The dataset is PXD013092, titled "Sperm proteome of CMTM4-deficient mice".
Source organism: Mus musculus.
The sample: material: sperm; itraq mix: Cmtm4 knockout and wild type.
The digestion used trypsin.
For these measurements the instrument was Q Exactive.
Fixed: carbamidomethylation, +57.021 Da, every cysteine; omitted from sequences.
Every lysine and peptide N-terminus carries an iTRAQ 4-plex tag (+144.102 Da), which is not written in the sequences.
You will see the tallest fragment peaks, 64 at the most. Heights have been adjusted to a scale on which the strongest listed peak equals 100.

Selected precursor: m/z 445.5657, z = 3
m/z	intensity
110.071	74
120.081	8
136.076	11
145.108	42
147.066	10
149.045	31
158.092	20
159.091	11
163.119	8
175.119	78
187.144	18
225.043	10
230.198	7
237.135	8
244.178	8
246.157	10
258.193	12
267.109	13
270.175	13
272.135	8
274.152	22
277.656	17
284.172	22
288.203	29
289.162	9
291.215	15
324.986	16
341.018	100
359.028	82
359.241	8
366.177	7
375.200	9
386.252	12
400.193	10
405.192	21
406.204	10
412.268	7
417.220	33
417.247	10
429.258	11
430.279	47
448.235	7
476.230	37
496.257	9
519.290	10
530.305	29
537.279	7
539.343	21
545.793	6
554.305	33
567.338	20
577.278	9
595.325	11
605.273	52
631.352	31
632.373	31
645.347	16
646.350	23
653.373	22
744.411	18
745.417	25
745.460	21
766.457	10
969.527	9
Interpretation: EMAEVTLQNR
Estimated confidence: 0.99
Elemental formula: C52[13C]3H95N16[15N]O19S; Calculated mass: 1333.6782 Da; Error: -2.2 ppm; Share of listed intensity explained: 31%; Cleavages seen: 9 of 9; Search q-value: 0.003; Source protein: Dynein regulatory complex subunit 4 (Gas8, Q60779); Protein's organism: Mus musculus; Stretches of unproven order: none
Annotation:
cleaved tag: 145.108
y1-17: 158.092
y1: 175.119
a1: 246.157
y2-17: 272.135
b1: 274.152
y2: 289.162
y3-17: 400.193
b2: 405.192
y3: 417.220
a3: 448.235
b3: 476.230
y4: 530.305
a4: 577.278
b4: 605.273
y5: 631.352